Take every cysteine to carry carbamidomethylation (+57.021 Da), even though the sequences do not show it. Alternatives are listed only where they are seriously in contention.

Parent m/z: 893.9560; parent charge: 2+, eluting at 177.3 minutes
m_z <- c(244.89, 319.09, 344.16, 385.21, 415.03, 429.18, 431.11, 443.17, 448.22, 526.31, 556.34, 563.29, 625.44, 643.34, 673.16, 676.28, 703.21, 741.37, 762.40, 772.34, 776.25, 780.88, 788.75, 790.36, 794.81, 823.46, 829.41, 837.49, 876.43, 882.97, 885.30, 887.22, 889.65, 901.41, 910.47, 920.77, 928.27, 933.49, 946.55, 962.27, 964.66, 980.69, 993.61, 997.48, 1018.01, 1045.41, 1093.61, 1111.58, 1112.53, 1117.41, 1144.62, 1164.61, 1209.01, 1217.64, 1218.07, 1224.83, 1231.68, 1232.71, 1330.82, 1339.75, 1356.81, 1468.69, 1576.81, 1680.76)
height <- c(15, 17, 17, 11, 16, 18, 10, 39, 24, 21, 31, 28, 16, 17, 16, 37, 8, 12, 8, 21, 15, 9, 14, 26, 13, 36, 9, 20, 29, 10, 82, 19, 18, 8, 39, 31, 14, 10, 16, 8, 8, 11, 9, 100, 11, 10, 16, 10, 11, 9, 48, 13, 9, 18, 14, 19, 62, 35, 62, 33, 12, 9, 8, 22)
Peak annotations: y3 +TAK (319.09); y4 +E (448.22); y5 +D (563.29); y6 +L (676.28); y7 +F (823.46); y8 +S (910.47); y9 +S (997.48); y10 +F (1144.62); y11 +S (1231.68); y12 +V (1330.82); y14 +FV (1576.81); y15 2+ +P (837.49); b5 (556.34); b6 +S (643.34); b7 +F (790.36); b9 +SS (964.66); b10 +F (1111.58); b11 +L (1224.83); b12 +D (1339.75); b13 +E (1468.69); b6-H2O (625.44); b9-H2O (946.55); b10-H2O (1093.61); a7 (762.40); parent-H2O 2+ (885.30); y11 M+1 (1232.71)
What it could be:
* IPFVVSFSSFLDETAK - firm
Modified residues: none; Chemical formula: C85H127N17O25; Monoisotopic mass: 1785.9189 Da; Precursor mass error: -12.0 ppm; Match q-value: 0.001; Organism: Desulfobacula toluolica; Neutral mass: 1785.897 Da; Order taken from the database: F3-V4, T14-K16

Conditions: The sample is from Desulfobacula toluolica Tol2. Sample details: strain: Tol2; material: cells. enzyme=trypsin. Measurements were performed with Bruker Daltonics amaZon series as the instrument. Low-resolution MS/MS; allow 0.5 m/z on fragment masses.